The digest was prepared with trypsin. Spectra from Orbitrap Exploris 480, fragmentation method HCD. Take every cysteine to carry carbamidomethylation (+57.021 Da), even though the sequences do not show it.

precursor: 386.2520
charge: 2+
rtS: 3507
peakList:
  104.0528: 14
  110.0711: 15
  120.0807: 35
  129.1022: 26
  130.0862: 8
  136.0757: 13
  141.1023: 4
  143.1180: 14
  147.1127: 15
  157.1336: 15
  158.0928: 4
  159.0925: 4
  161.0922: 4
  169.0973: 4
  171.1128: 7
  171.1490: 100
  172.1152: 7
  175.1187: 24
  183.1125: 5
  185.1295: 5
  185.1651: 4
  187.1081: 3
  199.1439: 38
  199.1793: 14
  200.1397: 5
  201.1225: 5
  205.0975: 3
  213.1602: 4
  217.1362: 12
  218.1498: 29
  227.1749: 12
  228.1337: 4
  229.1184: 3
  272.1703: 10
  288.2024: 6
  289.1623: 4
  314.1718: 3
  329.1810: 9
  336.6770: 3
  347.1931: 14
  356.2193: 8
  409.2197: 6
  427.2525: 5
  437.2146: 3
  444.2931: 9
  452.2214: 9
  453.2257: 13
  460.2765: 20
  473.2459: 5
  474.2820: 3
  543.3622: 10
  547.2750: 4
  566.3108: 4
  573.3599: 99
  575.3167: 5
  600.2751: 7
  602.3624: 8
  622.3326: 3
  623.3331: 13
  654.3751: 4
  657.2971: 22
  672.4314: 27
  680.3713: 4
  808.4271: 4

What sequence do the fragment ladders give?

The precursor appears at m/z 386.2520 with charge 2+; its neutral mass is 770.489 Da.

y ladder (C-terminus first), start = water + proton (19.018):
y1 147.1127: +128.0949 = K
y2 218.1498: +71.0371 = A
y3 347.1931: +129.0433 = E
y4 460.2765: +113.0834 = L/I
y5 573.3599: +113.0834 = L/I
y6 672.4314: +99.0715 = V
Last y ion to MH+: 99.07 = V

Peptide: VVLLEAK | calculated mass: 770.490 Da. The mass differences alone cannot distinguish L from I.

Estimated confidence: 0.99
Marked peaks: y1 = 147.1127; y2 = 218.1498; y3 = 347.1931; y4 = 460.2765; y5 = 573.3599; y6 = 672.4314; b2 = 199.1439; y1-H2O = 129.1022; y1-NH3 = 130.0862; y2-H2O = 200.1397; y2-NH3 = 201.1225; y3-H2O = 329.1810; a2 = 171.1490; internal-VL-CO = 185.1651; internal-LL-CO = 199.1793; internal-VL = 213.1602; internal-LL = 227.1749; internal-LEA = 314.1718; internal-LLE = 356.2193; internal-LLEA = 427.2525